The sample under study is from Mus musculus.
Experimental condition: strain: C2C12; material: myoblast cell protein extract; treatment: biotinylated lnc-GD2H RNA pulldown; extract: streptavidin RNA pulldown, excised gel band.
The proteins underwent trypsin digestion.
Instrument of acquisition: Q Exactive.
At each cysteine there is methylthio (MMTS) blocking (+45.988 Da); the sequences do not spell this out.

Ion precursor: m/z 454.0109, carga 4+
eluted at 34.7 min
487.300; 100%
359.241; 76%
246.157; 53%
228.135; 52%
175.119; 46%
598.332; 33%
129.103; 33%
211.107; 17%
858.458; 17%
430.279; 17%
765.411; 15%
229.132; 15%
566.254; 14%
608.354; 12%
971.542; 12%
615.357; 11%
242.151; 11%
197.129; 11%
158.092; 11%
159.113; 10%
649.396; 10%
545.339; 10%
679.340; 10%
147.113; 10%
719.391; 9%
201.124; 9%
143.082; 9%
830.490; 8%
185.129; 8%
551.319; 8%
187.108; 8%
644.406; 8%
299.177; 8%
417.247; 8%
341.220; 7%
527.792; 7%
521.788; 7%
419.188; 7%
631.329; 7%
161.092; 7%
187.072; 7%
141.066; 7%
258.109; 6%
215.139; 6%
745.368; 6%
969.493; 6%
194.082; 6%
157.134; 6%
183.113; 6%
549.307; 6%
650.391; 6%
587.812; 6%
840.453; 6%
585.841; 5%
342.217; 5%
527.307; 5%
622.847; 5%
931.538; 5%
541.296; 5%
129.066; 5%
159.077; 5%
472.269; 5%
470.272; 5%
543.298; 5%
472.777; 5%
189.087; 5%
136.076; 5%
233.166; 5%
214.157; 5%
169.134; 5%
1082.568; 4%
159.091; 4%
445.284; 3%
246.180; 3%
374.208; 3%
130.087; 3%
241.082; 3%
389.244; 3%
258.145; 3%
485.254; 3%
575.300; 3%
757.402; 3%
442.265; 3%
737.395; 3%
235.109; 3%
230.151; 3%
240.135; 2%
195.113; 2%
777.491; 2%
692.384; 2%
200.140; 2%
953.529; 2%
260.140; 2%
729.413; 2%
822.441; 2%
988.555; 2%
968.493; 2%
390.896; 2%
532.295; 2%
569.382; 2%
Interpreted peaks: 175.119 [y1 +R], 246.157 [y2 +A], 359.241 [y3 +L], 430.279 [y4 +A], 487.300 [y5 +G], 615.357 [y6 +Q], 228.135 [b2 +VQ], 341.220 [b3 +L], 442.265 [b4 +T], 543.298 [b9(2+)], 692.384 [b12(2+) +LQG], 158.092 [y1-17], 229.132 [y2-17], 342.217 [y3-17], 470.272 [y5-17], 598.332 [y6-17], 840.453 [y8-17], 969.493 [y9-17], 485.254 [y9-17(2+)], 211.107 [b2-17], 719.391 [b13-17(2+)], 200.140 [a2], 129.066 [internal GA], 157.134 [internal AL-28], 185.129 [internal AL], 197.129 [internal LT-18], 214.157 [internal QL-28], 215.139 [internal LT], 230.151 [internal TK], 240.135 [internal KE-18], 242.151 [internal QL], 258.145 [internal KE]
Top candidate: VQLTKKEEELQGALAR (secure)
Formula: C78H137N23O26; Calculated monoisotopic mass: 1812.0105 Da; Matched intensity: 56%; Source protein: Myosin-10 (Myh10, Q61879); Protein positions: 1083-1098; Neutral mass: 1812.014 Da; Residues whose order the peaks leave open: V1-Q2, K5-E9